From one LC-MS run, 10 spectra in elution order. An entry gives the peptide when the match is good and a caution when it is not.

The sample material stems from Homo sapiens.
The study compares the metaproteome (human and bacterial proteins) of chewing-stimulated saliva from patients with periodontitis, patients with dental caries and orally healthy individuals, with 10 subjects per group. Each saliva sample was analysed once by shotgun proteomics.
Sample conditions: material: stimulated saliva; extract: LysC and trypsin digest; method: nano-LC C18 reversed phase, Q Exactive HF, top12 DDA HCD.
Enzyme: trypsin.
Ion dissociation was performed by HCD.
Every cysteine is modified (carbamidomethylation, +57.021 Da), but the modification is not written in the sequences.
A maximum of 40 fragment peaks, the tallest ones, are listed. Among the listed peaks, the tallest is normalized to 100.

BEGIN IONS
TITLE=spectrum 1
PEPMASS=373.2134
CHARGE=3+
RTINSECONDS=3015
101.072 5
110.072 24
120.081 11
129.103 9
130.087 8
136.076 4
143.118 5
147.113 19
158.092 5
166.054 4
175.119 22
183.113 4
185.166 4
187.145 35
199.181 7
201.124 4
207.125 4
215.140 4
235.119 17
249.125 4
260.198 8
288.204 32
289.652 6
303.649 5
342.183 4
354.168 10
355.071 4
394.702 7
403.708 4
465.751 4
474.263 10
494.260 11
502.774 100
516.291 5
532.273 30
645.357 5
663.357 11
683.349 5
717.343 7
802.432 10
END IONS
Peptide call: LGQRFNNLR
Est. probability: 99%
PTMs: none | Molecular formula: C48H80N18O13 | Precursor mass error: +2.8 ppm | Organism: Homo sapiens | Neutral mass: 1116.618 Da | Order taken from the database: Q3-R4
Annotated peaks: 101.072 is Q immonium; 120.081 is F immonium; 143.118 is a2; 158.092 is y1-NH3; 175.119 is y1; 288.204 is y2; 465.751 is y7-NH3(2+); 474.263 is y7(2+); 494.260 is y8-NH3(2+); 502.774 is y8(2+); 516.291 is y4; 663.357 is y5; 802.432 is y6-NH3

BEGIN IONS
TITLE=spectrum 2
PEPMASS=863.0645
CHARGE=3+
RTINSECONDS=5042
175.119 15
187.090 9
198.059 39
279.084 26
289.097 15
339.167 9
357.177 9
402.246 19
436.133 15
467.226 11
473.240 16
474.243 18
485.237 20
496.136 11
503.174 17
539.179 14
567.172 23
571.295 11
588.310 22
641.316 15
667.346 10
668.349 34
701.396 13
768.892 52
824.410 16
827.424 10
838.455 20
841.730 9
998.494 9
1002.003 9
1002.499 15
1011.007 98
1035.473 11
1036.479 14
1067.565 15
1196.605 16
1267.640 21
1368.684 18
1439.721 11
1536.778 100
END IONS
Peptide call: M[Oxidation]MCGAPSATQPATAETQHIADQVR
Est. probability: 60%
Other contenders: MM[Oxidation]CGAPSATQPATAETQHIADQVR (prob. 40%)
Positional isomers that this scan does not fully resolve.
Organism: Homo sapiens | Neutral mass: 2586.172 Da
Annotated peaks for the first candidate: 175.119 is y1; 279.084 is b2; 289.097 is int CGA; 357.177 is int PSAT; 402.246 is y3; 485.237 is int PSATQ; 496.136 is b4; 503.174 is b5-CH4SO; 539.179 is a5; 567.172 is b5; 588.310 is y5; 701.396 is y6; 768.892 is y14(2+); 824.410 is y15-NH3(2+); 838.455 is y7; 841.730 is p-CH4SO(3+); 1002.003 is y19-H2O(2+); 1002.499 is y19-NH3(2+); 1011.007 is y19(2+); 1067.565 is y9; 1196.605 is y10; 1267.640 is y11; 1368.684 is y12; 1439.721 is y13; 1536.778 is y14

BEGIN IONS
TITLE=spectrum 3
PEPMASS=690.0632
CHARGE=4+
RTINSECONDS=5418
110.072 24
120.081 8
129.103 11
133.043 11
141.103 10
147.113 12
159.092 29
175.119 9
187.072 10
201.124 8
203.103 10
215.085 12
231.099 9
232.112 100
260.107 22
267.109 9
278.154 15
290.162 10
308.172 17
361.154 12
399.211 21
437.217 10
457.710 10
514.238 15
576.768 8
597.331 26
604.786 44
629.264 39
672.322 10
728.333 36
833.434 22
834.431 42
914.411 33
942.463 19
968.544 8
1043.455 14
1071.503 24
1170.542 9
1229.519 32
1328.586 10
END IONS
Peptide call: CVTEGQ[Deamidated]GDRQPTVVGEEWVDDHSR
Est. probability: 30%
Other contenders: CVTEGQGDRQPTVVGEEWVDDHSR at M+1 (prob. 30%); CVTEGQGDRQ[Deamidated]PTVVGEEWVDDHSR (prob. 30%)
Organism: Homo sapiens | Neutral mass: 2756.224 Da
Annotated peaks for the first candidate: 110.072 is H immonium; 133.043 is a1; 159.092 is W immonium; 175.119 is y1; 187.072 is int EG; 201.124 is int VT; 203.103 is int TE-CO; 231.099 is int TE; 232.112 is a2; 260.107 is b2; 361.154 is b3; 399.211 is y3; 457.710 is y7(2+); 514.238 is y4; 629.264 is y5; 728.333 is y6; 914.411 is y7; 1043.455 is y8; 1229.519 is b11; 1328.586 is y11

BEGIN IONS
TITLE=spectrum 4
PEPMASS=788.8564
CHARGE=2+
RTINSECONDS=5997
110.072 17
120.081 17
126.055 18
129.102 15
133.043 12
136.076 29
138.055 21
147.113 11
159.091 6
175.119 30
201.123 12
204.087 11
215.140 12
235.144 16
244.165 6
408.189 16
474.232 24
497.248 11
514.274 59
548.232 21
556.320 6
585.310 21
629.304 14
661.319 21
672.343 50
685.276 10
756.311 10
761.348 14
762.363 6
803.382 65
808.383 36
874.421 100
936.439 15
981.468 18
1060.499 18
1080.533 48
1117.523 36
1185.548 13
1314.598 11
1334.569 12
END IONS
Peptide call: Q[Deamidated]LGCGWAMSAPGNAR
Est. probability: 98%
PTMs: deamidation on Q1 | Molecular formula: C65H101N21O21S2 | Precursor mass error: +3.8 ppm | Organism: Homo sapiens | Neutral mass: 1575.698 Da | Order taken from the database: Q1-L2, G3-C4, P11-A14
Annotated peaks: 133.043 is C(cam) immonium; 159.091 is W immonium; 175.119 is y1; 215.140 is a2; 497.248 is y5-NH3; 514.274 is y5; 585.310 is y6; 672.343 is y7; 685.276 is b6-H2O; 756.311 is b7-H2O; 803.382 is y8; 874.421 is y9; 1060.499 is y10; 1117.523 is y11; 1334.569 is y13

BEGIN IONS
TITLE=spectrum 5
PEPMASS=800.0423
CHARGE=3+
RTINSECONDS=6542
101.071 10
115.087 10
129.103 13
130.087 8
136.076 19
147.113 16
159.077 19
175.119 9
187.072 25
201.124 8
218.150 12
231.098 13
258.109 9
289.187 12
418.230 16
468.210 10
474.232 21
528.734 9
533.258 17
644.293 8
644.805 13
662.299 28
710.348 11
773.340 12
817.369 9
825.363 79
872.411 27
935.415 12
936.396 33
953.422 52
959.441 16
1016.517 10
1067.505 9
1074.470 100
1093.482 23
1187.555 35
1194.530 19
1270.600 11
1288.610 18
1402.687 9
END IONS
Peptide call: DAATEREVSDLTR[Deamidated]QYEDEAAK
Est. probability: 99%
PTMs: citrullination on R13 | Molecular formula: C98H156N28O42 | Precursor mass error: +4.9 ppm | Organism: Homo sapiens | Neutral mass: 2397.105 Da | Order taken from the database: D1-A2, T4-E7
Annotated peaks: 101.071 is Q immonium; 129.103 is y1-H2O; 130.087 is y1-NH3; 136.076 is Y immonium; 147.113 is y1; 159.077 is a2; 187.072 is b2; 201.124 is y2-NH3; 218.150 is y2; 231.098 is int TE; 258.109 is b3; 289.187 is y3; 418.230 is y4; 468.210 is y8-H2O(2+); 528.734 is b10-H2O(2+); 533.258 is y5; 644.805 is b12(2+); 662.299 is y6; 773.340 is b7; 825.363 is y7; 872.411 is b8; 935.415 is y8-H2O; 936.396 is y8-NH3; 953.422 is y8; 959.441 is b9; 1074.470 is b10; 1093.482 is y9-NH3; 1187.555 is b11; 1194.530 is y10-NH3; 1270.600 is b12-H2O; 1288.610 is b12

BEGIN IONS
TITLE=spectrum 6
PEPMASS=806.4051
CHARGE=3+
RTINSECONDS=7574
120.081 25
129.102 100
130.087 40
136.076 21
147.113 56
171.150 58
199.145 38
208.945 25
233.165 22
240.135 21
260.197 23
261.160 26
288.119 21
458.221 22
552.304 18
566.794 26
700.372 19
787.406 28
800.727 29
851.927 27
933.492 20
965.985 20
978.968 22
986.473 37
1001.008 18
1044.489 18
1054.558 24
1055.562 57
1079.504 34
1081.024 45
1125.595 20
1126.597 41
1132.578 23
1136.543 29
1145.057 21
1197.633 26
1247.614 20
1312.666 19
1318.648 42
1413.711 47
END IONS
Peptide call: KQCANLQ[Deamidated]AAIADAEQRGEMALK
Est. probability: 90%
Other contenders: KQCAN[Deamidated]LQAAIADAEQRGEMALK (prob. 5%)
Positional isomers that this scan does not fully resolve.
PTMs: deamidation on Q7 | Molecular formula: C99H169N31O35S2 | Precursor mass error: +4.0 ppm | Neutral mass: 2416.193 Da | Order taken from the database: A4-L6, A13-A20
Annotated peaks for the first candidate: 120.081 is b2-H2O(2+); 129.102 is y1-H2O; 130.087 is y1-NH3; 147.113 is y1; 240.135 is b2-NH3; 260.197 is y2; 458.221 is b8(2+); 566.794 is y10(2+); 787.406 is y15(2+); 800.727 is p-NH3(3+); 851.927 is y16(2+); 986.473 is b9; 1001.008 is y19(2+); 1079.504 is b20(2+); 1081.024 is y20(2+); 1132.578 is y10; 1136.543 is y21-NH3(2+); 1145.057 is y21(2+); 1247.614 is y11; 1318.648 is y12; 1413.711 is y13-H2O

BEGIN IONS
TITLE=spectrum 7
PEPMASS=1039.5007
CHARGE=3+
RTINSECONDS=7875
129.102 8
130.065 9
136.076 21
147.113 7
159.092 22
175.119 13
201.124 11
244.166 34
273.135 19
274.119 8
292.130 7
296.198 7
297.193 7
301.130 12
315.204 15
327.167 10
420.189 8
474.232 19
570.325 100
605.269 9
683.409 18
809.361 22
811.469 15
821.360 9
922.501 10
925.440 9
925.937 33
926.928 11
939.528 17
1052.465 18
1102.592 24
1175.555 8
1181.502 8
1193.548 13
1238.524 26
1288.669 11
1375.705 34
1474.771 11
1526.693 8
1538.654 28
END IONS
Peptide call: VTISCSGSSSNIGNNYVSWYQQLPGTAPK at M+1
Est. probability: 90%
PTMs: only the fixed ones | Molecular formula: C135H207N37O46S | Organism: Homo sapiens | Neutral mass: 3115.480 Da (M+1 peak) | Order taken from the database: V1-T2, I3-I12, G13-Y16, P24-T26
Annotated peaks: 129.102 is y1-H2O; 136.076 is Y immonium; 147.113 is y1; 159.092 is W immonium; 201.124 is b2; 244.166 is y2; 274.119 is int SW; 292.130 is int YQ; 296.198 is b3-H2O; 297.193 is y3-H2O; 315.204 is y3; 327.167 is int PGTA; 420.189 is int YQQ; 570.325 is y6; 683.409 is y7; 811.469 is y8; 922.501 is y9-NH3; 939.528 is y9; 1102.592 is y10; 1193.548 is b12; 1288.669 is y11; 1375.705 is y12; 1474.771 is y13

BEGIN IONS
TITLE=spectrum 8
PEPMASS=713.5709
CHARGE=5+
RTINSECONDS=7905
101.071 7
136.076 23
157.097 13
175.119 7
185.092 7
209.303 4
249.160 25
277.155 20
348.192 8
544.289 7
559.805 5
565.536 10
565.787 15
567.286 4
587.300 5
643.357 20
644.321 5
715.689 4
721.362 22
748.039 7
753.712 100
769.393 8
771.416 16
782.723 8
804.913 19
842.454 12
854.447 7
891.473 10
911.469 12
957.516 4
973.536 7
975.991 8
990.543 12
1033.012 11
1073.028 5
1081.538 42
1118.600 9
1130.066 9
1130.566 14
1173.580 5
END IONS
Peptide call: YLAPKGFGGVQVSPPNENVAIHNPFRPWWER at M+1
Est. probability: 90%
PTMs: none | Molecular formula: C167H240N46O42 | Neutral mass: 3562.818 Da (M+1 peak) | Order taken from the database: Y1-L2, P4-G9, I21-H22, P24-E30
Annotated peaks: 101.071 is Q immonium; 136.076 is Y immonium; 157.097 is int GV; 175.119 is y1; 185.092 is int SP; 249.160 is a2; 277.155 is b2; 348.192 is b3; 544.289 is int PKGFGG; 559.805 is b11(2+); 587.300 is y8(2+); 644.321 is y9(2+); 721.362 is y17(3+); 753.712 is y18(3+); 769.393 is y11(2+); 782.723 is y19(3+); 804.913 is y12(2+); 854.447 is y13(2+); 891.473 is b9; 911.469 is y14(2+); 975.991 is y15(2+); 990.543 is b10; 1033.012 is y16(2+); 1073.028 is y17-NH3(2+); 1081.538 is y17(2+); 1118.600 is b11; 1130.066 is y18(2+); 1130.566 is y18(2+) isotope

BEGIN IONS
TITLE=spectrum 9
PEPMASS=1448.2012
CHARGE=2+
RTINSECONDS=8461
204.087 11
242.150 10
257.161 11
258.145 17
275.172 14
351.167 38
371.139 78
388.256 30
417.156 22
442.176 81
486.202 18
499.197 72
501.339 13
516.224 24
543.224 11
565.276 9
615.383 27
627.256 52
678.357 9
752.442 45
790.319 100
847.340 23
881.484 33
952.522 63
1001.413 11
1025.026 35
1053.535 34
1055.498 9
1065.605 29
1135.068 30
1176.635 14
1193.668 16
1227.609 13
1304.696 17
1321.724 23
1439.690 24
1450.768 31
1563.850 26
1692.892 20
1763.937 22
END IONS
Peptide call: [Gln->pyro-Glu]-QVCAGQYGPGMAELEQQIAEHNILQK
Est. probability: 99%
PTMs: cyclisation to pyroglutamate on the N-terminus | Molecular formula: C124H195N35O41S2 | Precursor mass error: +6.5 ppm | Organism: Homo sapiens | Neutral mass: 2894.388 Da | Order taken from the database: Q1-C3, P9-G10, Q25-K26
Annotated peaks: 242.150 is int QI; 257.161 is y2-H2O; 258.145 is y2-NH3; 275.172 is y2; 371.139 is b3; 388.256 is y3; 417.156 is int CAGQ; 442.176 is b4; 486.202 is int PGMAE; 499.197 is b5; 501.339 is y4; 615.383 is y5; 627.256 is b6; 752.442 is y6; 790.319 is b7; 847.340 is b8; 881.484 is y7; 952.522 is y8; 1001.413 is b10; 1025.026 is y18(2+); 1053.535 is y19(2+); 1065.605 is y9; 1135.068 is y20(2+); 1176.635 is y10-NH3; 1193.668 is y10; 1227.609 is y22(2+); 1304.696 is y11-NH3; 1321.724 is y11; 1439.690 is p-NH3(2+); 1450.768 is y12; 1563.850 is y13; 1692.892 is y14; 1763.937 is y15

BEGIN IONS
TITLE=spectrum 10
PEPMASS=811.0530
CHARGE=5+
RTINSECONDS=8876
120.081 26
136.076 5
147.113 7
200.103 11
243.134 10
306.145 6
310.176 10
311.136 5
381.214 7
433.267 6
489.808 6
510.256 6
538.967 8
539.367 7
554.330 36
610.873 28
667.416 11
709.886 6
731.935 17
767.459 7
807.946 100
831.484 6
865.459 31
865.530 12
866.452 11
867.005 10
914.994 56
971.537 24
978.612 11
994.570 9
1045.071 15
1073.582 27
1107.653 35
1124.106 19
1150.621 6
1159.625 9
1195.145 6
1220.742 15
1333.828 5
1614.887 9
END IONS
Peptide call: IGLVRPGTALELLEAQAATGFIVDPVSNLRLPVEEAYK at M+1
Est. probability: 90%
PTMs: none | Molecular formula: C184H301N47O55 | Organism: Homo sapiens | Neutral mass: 4050.229 Da (M+1 peak) | Order taken from the database: I1-R5, P6-A9, P25-V26, S27-E34
Annotated peaks: 120.081 is F immonium; 136.076 is Y immonium; 147.113 is y1; 200.103 is int AQ; 243.134 is int LE; 306.145 is int TGF; 310.176 is y2; 381.214 is y3; 433.267 is b9(2+); 489.808 is b10(2+); 510.256 is y4; 538.967 is y14(3+); 539.367 is b5; 554.330 is b11(2+); 610.873 is b12(2+); 667.416 is b13(2+); 709.886 is y12(2+); 731.935 is b14(2+); 767.459 is b15(2+); 807.946 is y14(2+); 831.484 is b16(2+); 865.459 is y15(2+); 865.530 is b9; 867.005 is b17(2+); 914.994 is y16(2+); 971.537 is y17(2+); 978.612 is b10; 1045.071 is y18(2+); 1073.582 is y19(2+); 1107.653 is b11; 1124.106 is y20(2+); 1150.621 is y21-H2O(2+); 1159.625 is y21(2+); 1195.145 is y22(2+); 1220.742 is b12; 1333.828 is b13; 1614.887 is y14